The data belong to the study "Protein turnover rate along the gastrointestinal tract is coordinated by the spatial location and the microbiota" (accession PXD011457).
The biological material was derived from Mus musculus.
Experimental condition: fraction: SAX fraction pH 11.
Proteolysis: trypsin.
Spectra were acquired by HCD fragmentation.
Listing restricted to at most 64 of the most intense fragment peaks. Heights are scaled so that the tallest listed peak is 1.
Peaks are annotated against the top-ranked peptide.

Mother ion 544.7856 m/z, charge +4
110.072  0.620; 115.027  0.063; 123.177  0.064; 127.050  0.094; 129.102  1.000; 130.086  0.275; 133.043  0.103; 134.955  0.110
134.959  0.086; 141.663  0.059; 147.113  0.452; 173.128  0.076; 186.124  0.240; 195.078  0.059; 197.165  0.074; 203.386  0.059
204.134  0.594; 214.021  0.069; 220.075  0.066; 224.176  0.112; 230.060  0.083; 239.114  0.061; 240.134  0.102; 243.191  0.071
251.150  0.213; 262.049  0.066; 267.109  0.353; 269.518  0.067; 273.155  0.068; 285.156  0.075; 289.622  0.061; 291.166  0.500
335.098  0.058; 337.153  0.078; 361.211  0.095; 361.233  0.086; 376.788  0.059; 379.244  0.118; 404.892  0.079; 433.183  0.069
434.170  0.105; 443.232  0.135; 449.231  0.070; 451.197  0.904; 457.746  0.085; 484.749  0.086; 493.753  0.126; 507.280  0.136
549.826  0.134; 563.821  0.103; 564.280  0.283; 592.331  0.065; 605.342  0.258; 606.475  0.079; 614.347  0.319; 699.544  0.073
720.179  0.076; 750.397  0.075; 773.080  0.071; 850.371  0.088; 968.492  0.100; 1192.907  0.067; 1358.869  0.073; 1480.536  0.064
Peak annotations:
110.072: Imm-H
129.102: y1-H2O
130.086: y1-NH3
133.043: Imm-C(cam)
147.113: y1
186.124: y2-H2O
204.134: y2
224.176: b2-H2O
239.114: HE-CO internal
251.150: LH internal
267.109: HE internal
273.155: y3-H2O
285.156: GNI internal
291.166: y3
361.233: b3-H2O
379.244: b3
433.183: y4-H2O
434.170: y4-NH3
449.231: b7-NH3 2+
451.197: y4
457.746: b7 2+
507.280: b8 2+
563.821: b9 2+
564.280: y5
605.342: b10-H2O 2+
614.347: b10 2+
850.371: y8
Leading candidate: KLHEYSRVITVDGNIC(cam)SGK
Confidence: confident, 99%
Close rivals: none found
Mods: carbamidomethylation on C16 | Molecular formula: C93H154N28O30S | Calculated mass: 2175.1106 Da | Protein: NADH dehydrogenase [ubiquinone] 1 alpha subcomplex subunit 10, mitochondrial (Ndufa10, Q99LC3) | Residues: 52-70 | Species: Mus musculus | Measured neutral mass: 2175.113 Da | Order taken from the database: K1-H3, E4-R7, D12-N14